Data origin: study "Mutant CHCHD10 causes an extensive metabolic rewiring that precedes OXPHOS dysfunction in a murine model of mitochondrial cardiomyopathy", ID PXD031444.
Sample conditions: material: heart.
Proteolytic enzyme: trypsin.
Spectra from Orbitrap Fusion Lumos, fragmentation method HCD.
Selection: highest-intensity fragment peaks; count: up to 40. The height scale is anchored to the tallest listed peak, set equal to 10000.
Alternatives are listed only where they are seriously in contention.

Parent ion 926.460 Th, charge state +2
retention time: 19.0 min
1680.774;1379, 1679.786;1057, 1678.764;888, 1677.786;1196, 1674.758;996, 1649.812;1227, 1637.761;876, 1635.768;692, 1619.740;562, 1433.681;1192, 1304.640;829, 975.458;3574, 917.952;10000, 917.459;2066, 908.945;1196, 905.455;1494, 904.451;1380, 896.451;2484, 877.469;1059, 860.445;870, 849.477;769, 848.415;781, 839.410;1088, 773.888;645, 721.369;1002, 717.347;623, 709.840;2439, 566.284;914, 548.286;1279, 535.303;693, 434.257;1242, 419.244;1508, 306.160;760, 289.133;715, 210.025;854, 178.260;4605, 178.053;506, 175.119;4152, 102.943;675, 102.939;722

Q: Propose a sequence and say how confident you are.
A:
1) [TMTpro]-ETGERPSNEEIMR (fairly confident, 90%)

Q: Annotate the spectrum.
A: [(175.119, "y1"), (289.133, "y2-NH3"), (306.160, "y2"), (419.244, "y3"), (434.257, "b1"), (535.303, "b2"), (548.286, "y4"), (566.284, "y9^2"), (709.840, "y12^2"), (717.347, "b10^2"), (721.369, "b4"), (773.888, "b11^2"), (839.410, "b12^2"), (849.477, "a5"), (860.445, "b5-NH3"), (877.469, "b5"), (917.459, "parent-H2O^2"), (917.952, "parent-NH3^2"), (975.458, "y8"), (1304.640, "b9"), (1433.681, "b10")]

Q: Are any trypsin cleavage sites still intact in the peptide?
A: Zero.

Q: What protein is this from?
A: Mitochondrial proton/calcium exchanger protein (Letm1, Q9Z2I0), residues 294 to 306.

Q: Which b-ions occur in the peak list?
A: b1, b2, b4, b5, b9, b10, b11 and b12.